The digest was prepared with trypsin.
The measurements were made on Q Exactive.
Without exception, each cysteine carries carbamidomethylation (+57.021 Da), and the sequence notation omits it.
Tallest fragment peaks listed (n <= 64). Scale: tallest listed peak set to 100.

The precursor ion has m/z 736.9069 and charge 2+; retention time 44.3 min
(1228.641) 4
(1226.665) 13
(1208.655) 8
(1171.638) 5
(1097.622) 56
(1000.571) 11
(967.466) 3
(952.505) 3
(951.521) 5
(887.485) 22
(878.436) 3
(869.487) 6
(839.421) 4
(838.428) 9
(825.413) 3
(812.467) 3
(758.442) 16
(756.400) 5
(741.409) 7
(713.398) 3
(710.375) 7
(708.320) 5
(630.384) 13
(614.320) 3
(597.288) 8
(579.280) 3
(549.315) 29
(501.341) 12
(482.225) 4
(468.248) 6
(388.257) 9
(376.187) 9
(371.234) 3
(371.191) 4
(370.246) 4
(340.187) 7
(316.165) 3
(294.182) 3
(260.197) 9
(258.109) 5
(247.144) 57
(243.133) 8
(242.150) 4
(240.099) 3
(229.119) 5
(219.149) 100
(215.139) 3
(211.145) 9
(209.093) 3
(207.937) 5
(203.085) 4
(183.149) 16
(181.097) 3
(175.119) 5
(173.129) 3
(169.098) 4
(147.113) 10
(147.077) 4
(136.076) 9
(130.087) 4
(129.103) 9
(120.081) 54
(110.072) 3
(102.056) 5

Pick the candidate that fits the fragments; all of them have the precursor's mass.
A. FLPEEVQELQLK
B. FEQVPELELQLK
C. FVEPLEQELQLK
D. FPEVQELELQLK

C
b and y ions matched: 6 for A, 5 for B, 13 for C and 6 for D.

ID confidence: 0.99
Ion assignments:
  102.06 E immonium
  120.08 F immonium
  129.10 y1-H2O
  130.09 y1-NH3
  147.11 y1
  183.15 int(PL-CO)
  211.15 int(PL)
  215.14 int(LE-CO)
  219.15 a2
  229.12 int(VE)
  240.10 int(EQ-H2O)
  242.15 int(LQ)
  243.13 int(LE)
  247.14 b2
  258.11 int(EQ)
  260.20 y2
  340.19 int(EPL)
  370.25 y3-H2O
  371.19 int(LEQ)
  376.19 b3
  388.26 y3
  468.25 int(PLEQ)
  501.34 y4
  549.32 y9^2
  597.29 int(PLEQE)
  630.38 y5
  710.38 int(PLEQEL)
  741.41 y6-NH3
  758.44 y6
  825.41 b7-H2O
  887.49 y7
  1000.57 y8
  1097.62 y9
  1208.66 y10-H2O
  1226.67 y10